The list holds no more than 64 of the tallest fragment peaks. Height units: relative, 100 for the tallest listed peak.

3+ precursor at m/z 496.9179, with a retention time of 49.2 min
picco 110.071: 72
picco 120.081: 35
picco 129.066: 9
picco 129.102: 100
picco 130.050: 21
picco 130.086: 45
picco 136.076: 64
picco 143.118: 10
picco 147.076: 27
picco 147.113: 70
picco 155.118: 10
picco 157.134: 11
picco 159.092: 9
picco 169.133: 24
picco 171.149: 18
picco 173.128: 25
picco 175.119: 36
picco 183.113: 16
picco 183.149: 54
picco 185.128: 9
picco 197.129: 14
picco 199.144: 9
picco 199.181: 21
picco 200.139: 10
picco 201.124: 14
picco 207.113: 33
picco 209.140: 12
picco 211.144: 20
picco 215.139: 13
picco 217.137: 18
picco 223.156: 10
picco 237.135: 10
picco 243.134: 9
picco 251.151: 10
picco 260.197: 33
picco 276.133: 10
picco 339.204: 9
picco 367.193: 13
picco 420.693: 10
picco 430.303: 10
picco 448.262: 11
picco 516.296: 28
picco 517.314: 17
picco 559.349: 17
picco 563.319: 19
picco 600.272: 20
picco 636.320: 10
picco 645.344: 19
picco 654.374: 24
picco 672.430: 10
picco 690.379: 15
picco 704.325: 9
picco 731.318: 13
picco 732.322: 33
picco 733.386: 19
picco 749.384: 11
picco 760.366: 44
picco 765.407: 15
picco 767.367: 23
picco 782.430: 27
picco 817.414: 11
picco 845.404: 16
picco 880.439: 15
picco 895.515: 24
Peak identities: 147.113 (y1 +K); 260.197 (y2 +L); 430.303 (y4 +AV); 559.349 (y5 +E); 672.430 (y6 +L); 129.102 (y1-H2O); 130.086 (y1-NH3); 110.071 (H immonium)
Possible sequences: {"KHSDM[+15.9949]DSLEAVLK": "80%", "other": "20%"}
Neutral mass: 1487.732 Da

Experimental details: Proteolysis was carried out with trypsin. Setup: Orbitrap Exploris 480, HCD.